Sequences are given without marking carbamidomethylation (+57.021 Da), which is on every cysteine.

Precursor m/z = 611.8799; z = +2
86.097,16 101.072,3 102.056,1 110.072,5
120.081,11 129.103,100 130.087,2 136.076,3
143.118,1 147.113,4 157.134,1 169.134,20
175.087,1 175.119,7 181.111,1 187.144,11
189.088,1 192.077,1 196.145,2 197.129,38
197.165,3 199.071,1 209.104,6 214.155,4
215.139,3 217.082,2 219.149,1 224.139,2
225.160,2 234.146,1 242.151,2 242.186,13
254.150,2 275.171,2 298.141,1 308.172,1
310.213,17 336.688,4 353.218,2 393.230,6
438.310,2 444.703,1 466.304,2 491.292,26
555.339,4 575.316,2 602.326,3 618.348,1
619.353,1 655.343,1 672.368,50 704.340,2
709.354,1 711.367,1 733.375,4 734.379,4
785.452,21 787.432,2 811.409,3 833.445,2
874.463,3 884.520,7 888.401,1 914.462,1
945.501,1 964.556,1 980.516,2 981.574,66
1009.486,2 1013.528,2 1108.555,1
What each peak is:
981.574 → y(9)
672.368 → y(6)
197.129 → int. PV
491.292 → y(9) 2+
785.452 → y(7)
169.134 → int. PV-CO
310.213 → int. PVL
86.097 → imm. L/I
242.186 → b(2)
175.119 → y(1)
884.520 → y(8)
393.230 → y(7) 2+
555.339 → y(10) 2+
336.688 → y(6) 2+
225.160 → b(2)-NH3
575.316 → y(5)
438.310 → b(4)
102.056 → imm. E
655.343 → y(6)-NH3
964.556 → y(9)-NH3
Proposed peptide: LKPVLPSLAER
Conf.: 99%
Chemical formula: C56H99N15O15
Calculated monoisotopic mass: 1221.7445 Da
Error: +0.6 ppm
Share of listed intensity explained: 58%
Bonds covered: 7 of 10
Observed mass: 1221.745 Da
Specificity: one end was not made by the enzyme
Order taken from the database: S7-E10

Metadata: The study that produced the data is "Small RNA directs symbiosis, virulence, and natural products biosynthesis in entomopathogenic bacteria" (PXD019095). Organism(s): Photorhabdus laumondii. The proteins were cleaved with trypsin. These spectra were measured on Q Exactive.